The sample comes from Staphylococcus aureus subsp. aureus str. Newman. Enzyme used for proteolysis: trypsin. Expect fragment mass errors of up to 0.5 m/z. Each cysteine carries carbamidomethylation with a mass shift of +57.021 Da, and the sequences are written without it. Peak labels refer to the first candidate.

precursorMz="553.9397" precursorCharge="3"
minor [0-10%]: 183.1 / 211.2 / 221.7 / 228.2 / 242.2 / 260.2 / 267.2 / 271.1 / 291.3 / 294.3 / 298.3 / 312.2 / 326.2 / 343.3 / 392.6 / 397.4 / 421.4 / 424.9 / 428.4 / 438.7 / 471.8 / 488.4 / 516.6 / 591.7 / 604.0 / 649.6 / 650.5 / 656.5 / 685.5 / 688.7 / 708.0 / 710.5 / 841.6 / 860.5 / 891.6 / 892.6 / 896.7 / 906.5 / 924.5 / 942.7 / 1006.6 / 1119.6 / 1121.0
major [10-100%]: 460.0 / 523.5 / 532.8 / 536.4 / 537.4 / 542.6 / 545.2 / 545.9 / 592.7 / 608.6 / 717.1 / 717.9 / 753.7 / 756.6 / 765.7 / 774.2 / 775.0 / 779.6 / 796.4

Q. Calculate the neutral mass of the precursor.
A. Result 1658.797 Da; calc: (m/z − 1.00728) × 3.

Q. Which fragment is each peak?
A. 428.4 [y3] | 271.1 [y4 2+] | 656.5 [y5] | 608.6 [y9 2+] | 688.7 [y10 2+] | 717.1 [y11 2+] | 774.2 [y12 2+] | 516.6 [y12 3+] | 228.2 [b2] | 1119.6 [b9] | 685.5 [b11 2+] | 753.7 [b12 2+] | 708.0 [y11-H2O 2+]

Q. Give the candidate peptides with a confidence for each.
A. INGCHYCVDIHK(+8)K(+8)
Assignment confidence: 0.99
Next best: nothing close

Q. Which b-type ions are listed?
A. b2, b9, b11 and b12.

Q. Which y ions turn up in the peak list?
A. y3, y4, y5, y9, y10, y11 and y12.

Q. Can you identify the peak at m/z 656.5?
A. The signal at m/z 656.5 is annotated y5: the last 5 residues (DIHKK), charge 1+.

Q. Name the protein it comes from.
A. Alkylhydroperoxidase AhpD family protein (NWMN_2371, A0A0H3KIR5), residues 43 to 55.